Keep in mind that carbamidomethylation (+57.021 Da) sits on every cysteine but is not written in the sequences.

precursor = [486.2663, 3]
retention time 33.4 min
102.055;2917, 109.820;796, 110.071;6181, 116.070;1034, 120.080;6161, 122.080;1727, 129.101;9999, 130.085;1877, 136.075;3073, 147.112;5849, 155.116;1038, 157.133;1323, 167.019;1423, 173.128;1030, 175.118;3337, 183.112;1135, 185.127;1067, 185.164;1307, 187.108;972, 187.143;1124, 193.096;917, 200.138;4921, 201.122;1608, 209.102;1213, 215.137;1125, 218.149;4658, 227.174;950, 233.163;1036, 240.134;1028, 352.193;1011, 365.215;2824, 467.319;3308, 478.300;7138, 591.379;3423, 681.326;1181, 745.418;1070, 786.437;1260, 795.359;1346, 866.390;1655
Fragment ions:
- imm. E, 102.055
- imm. H, 110.071
- imm. F, 120.080
- y1-H2O, 129.101
- y1-NH3, 130.085
- y1, 147.112
- internal-AI-CO, 157.133
- y3^2, 183.112
- internal-AI, 185.127
- a2, 187.143
- y2-H2O, 200.138
- y2-NH3, 201.122
- internal-HA, 209.102
- b2, 215.137
- y2, 218.149
- internal-IL, 227.174
- b3, 352.193
- y3, 365.215
- y4, 478.300
- y5, 591.379
- b7, 795.359
- b8, 866.390
Peptide call: TLHAEENAILFAK
Conf.: high
Alternative assignments: none in contention
Calculated mass: 1455.7722 Da | Precursor mass error: +3.4 ppm | Cleavages seen: 8 of 12 | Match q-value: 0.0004 | Protein's organism: Vibrio cholerae | Observed mass: 1455.777 Da | Residues the ladder does not order: T1-L2, A4-N7

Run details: The biological material was derived from Vibrio cholerae O1 biovar El Tor str. N16961. The sample was digested using trypsin. Instrument = Q Exactive Plus; fragmentation = HCD.